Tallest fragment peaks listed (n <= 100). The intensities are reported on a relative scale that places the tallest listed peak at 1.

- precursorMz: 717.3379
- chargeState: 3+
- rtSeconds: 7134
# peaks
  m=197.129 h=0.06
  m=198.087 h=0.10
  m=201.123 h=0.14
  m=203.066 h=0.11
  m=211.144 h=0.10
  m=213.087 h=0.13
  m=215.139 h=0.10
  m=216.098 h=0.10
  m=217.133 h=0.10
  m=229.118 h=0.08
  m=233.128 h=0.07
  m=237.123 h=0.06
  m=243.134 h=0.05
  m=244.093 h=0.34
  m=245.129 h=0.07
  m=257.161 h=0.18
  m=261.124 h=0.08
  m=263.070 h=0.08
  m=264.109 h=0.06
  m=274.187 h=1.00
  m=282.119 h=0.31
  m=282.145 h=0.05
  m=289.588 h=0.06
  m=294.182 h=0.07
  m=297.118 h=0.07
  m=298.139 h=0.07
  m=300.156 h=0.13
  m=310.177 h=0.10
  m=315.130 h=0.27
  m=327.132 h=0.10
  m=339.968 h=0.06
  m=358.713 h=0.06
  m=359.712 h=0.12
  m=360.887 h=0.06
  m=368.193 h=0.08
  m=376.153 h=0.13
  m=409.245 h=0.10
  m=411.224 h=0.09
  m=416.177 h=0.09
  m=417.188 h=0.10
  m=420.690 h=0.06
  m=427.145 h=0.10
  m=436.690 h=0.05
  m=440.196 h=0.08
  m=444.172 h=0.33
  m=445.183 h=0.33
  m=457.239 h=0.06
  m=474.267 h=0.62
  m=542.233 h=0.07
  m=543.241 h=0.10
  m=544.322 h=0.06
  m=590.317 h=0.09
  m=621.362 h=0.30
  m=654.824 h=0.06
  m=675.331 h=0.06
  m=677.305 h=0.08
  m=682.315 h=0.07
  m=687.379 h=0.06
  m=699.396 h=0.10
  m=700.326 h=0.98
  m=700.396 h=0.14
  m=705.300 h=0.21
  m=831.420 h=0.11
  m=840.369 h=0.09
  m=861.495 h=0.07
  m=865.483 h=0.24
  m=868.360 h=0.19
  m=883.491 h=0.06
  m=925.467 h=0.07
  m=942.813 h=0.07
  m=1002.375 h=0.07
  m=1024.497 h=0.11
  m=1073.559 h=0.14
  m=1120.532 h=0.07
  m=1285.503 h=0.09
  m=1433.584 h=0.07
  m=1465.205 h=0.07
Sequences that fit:
- SGHYPYYSDSQFPPLTYK (90%)
Modified residues: none; Mass error: +5.9 ppm; Matched intensity: 25%; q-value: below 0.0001; Source protein: Threonine--tRNA ligase (thrS, Q8KAN0); Location: 318-335; Taxon: Chlorobaculum tepidum; Order taken from the database: S1-H3, S8-Q11, P14-L15, Y17-K18
Peak assignments: 264.11 -> b3-H2O; 282.12 -> b3; 310.18 -> y2; 359.71 -> y6++; 409.25 -> internal PPLT; 411.22 -> y3; 417.19 -> a4; 445.18 -> b4; 542.23 -> b5; 621.36 -> y5; 677.31 -> a6; 700.40 -> y6-H2O; 705.30 -> b6; 840.37 -> a7; 865.48 -> y7; 868.36 -> b7; 1285.50 -> b11

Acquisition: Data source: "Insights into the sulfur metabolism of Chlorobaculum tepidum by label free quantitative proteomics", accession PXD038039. The sample derives from Chlorobaculum tepidum TLS. Recorded for this sample: material: whole cell lysate; time: 40 hours post incubation. The protease here was trypsin. How were the ions fragmented? By HCD.